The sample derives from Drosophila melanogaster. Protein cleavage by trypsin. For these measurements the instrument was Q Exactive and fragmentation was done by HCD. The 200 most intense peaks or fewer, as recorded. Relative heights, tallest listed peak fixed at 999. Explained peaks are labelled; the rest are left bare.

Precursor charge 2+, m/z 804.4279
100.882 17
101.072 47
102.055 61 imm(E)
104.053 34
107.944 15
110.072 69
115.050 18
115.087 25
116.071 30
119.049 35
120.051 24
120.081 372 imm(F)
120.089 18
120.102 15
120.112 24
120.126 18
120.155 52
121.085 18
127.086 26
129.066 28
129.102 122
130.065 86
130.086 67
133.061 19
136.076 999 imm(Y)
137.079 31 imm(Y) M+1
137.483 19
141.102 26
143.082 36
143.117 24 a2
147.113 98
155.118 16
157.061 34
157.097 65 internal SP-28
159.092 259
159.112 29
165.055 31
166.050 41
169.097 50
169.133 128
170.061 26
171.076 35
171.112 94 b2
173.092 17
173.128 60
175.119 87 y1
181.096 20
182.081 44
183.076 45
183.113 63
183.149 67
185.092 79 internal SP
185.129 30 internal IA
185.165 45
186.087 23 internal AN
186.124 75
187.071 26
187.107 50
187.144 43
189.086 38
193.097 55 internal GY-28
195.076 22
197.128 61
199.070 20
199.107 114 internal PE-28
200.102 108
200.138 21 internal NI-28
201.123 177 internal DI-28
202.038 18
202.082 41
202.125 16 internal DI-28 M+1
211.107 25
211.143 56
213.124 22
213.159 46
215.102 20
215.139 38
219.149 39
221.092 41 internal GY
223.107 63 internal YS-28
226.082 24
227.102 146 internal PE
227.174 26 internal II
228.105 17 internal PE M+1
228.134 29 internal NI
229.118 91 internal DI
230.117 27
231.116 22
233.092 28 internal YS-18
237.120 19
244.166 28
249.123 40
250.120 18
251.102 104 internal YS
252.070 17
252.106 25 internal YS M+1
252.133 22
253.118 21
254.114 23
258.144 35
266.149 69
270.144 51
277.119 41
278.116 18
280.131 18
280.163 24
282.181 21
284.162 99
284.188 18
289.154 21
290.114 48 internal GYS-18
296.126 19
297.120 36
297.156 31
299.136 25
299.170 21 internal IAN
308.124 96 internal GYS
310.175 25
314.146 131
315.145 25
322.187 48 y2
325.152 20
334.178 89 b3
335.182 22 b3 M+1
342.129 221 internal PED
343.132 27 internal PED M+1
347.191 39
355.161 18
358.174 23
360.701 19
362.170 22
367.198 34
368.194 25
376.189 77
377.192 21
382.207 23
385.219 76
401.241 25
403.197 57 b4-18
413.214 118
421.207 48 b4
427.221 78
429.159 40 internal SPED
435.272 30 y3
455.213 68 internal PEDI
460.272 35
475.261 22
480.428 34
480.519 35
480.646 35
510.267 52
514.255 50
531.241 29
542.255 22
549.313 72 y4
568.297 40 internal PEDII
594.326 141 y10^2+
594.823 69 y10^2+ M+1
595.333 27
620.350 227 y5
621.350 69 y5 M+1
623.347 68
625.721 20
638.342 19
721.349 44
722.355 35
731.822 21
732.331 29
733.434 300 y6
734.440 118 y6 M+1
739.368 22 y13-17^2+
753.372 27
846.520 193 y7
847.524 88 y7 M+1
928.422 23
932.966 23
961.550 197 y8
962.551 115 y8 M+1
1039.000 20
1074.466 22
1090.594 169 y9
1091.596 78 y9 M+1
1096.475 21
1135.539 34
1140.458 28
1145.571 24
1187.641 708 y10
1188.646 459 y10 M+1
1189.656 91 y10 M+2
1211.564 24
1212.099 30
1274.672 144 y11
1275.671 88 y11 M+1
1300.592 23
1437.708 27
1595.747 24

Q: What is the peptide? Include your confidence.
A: LGYSPEDIIANIFR (very high)

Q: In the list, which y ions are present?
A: y1, y2, y3, y4, y5, y6, y7, y8, y9, y10 and y11.

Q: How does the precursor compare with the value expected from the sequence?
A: The m/z should be 804.4250 in theory, so the error is +3.6 ppm.

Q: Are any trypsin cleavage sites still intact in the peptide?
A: Zero missed sites.

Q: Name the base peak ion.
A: It is imm(Y) at m/z 136.076: the immonium ion of tyrosine.